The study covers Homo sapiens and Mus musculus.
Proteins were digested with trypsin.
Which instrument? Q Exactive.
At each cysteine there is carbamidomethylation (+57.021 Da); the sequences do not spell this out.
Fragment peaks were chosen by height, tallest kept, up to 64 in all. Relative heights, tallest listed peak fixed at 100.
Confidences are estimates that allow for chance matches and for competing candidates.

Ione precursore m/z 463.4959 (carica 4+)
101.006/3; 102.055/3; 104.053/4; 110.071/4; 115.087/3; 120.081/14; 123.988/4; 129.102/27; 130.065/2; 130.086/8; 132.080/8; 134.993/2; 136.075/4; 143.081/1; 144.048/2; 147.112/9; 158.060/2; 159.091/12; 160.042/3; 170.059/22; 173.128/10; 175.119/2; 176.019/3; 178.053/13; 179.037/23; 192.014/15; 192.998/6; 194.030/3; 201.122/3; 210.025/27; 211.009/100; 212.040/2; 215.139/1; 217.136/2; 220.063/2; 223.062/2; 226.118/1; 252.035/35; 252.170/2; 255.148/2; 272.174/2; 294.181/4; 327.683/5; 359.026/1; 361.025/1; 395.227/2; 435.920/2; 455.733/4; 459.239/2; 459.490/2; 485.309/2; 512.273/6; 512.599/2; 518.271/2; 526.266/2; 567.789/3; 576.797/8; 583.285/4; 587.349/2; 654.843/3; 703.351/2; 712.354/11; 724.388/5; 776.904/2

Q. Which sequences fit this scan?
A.
* WLKDGVELTREETFK - secure, 99%

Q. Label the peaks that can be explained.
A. y1 at 147.112, y2 at 294.181, y3 at 395.227, y7++ at 455.733, y8++ at 512.273, y9++ at 576.797, y11++ at 654.843, y12++ at 712.354, y1-H2O at 129.102, y1-NH3 at 130.086, y9-H2O++ at 567.789, y12-H2O++ at 703.351, b4-NH3 at 526.266, b5-NH3 at 583.285, a2 at 272.174, parent-NH3++++ at 459.239, imm E at 102.055, imm F at 120.081, imm W at 159.091, parent-NH3++++ 13C at 459.490

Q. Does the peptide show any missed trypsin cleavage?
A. 2 (after K3 and R10).

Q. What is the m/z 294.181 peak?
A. m/z 294.181: y2, the last 2 residues (FK), charge 1+.

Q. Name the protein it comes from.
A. Myosin-binding protein C, cardiac-type (MYBPC3, Q14896, Homo sapiens), residues 486 to 500 (shared; other genes: 1).

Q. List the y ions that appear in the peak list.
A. y1, y2, y3, y7, y8, y9, y11 and y12.